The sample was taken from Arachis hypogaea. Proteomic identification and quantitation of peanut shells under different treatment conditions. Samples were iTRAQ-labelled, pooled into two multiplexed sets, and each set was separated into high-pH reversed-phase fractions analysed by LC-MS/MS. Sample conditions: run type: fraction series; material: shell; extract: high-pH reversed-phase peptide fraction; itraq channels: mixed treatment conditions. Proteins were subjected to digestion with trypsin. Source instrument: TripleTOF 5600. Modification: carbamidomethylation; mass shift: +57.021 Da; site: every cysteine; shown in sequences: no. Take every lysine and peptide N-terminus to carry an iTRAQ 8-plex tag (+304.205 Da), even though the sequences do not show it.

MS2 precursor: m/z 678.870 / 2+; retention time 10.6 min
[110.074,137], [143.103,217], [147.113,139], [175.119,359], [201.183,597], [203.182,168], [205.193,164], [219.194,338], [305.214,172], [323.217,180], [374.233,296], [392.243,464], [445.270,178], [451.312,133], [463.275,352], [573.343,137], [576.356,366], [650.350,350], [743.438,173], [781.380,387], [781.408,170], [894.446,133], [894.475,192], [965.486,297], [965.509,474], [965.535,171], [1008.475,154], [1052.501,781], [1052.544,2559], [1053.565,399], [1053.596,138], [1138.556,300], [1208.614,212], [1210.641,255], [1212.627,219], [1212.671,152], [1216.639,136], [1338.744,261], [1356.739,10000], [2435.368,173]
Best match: SAIMTTATTR
Assignment confidence: 0.90
PTMs: only the fixed ones; Formula: C49[13C]7H101N16[15N]O19S; Monoisotopic mass: 1355.7386 Da; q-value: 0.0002; Neutral mass: 1355.725 Da; Order not fixed by the main ion series: T5-T9
Marked peaks: 175.119 is y1; 305.214 is whole tag; 392.243 is b1; 445.270 is b2-H2O; 463.275 is b2; 576.356 is b3; 650.350 is y6; 781.380 is y7; 894.475 is y8; 965.509 is y9; 1356.739 is precursor